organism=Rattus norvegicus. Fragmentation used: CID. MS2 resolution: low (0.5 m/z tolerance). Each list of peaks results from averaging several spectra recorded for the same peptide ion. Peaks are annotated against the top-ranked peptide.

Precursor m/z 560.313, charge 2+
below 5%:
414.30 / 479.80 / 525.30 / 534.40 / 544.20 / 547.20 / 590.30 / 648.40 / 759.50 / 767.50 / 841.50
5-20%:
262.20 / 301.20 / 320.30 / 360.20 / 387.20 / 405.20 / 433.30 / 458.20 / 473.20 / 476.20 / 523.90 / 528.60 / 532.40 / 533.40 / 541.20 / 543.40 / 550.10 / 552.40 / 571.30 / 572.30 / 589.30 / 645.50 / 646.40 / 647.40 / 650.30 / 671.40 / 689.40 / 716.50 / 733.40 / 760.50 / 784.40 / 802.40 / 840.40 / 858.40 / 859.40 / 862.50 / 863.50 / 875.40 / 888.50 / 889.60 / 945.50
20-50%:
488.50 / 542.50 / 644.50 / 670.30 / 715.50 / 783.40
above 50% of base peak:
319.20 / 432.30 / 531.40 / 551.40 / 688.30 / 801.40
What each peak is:
262.20 y2
319.20 y3
432.30 y4
531.40 y5
644.50 y6
715.50 y7
862.50 y8
488.50 y9 2+
405.20 b4
476.20 b5
589.30 b6
688.30 b7
801.40 b8
858.40 b9
945.50 b10
301.20 y3-H2O
414.30 y4-H2O
387.20 b4-H2O
458.20 b5-H2O
571.30 b6-H2O
670.30 b7-H2O
783.40 b8-H2O
840.40 b9-H2O
551.40 precursor-H2O 2+
433.30 y4 isotope
532.40 y5 isotope
572.30 b6-H2O isotope
590.30 b6 isotope
645.50 y6 isotope
671.40 b7-H2O isotope
689.40 b7 isotope
716.50 y7 isotope
784.40 b8-H2O isotope
802.40 b8 isotope
859.40 b9 isotope
863.50 y8 isotope
Matches:
- GSIM[Oxidation]ALVIGSR	very strong
Modified residues: oxidation on M4; Monoisotopic mass: 1118.6118 Da; Explained intensity: 78%; Backbone bonds with an ion: 9 of 10; Order taken from the database: G1-S2